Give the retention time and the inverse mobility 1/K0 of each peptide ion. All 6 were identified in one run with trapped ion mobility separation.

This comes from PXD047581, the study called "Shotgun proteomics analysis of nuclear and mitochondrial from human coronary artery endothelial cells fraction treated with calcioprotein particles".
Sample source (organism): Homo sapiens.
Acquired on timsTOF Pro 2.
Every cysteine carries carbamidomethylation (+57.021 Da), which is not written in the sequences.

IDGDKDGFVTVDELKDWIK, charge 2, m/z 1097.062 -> 1/K0 1.198, RT 44.1 min
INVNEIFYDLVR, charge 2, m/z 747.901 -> 1/K0 0.998, RT 51.3 min
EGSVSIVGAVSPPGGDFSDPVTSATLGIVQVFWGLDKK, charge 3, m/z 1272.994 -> 1/K0 1.136, RT 54.4 min
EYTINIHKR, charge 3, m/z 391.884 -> 1/K0 0.708, RT 9.5 min
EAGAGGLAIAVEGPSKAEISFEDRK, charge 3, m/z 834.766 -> 1/K0 1.075, RT 32.7 min
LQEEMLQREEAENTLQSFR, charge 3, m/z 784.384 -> 1/K0 0.918, RT 30.8 min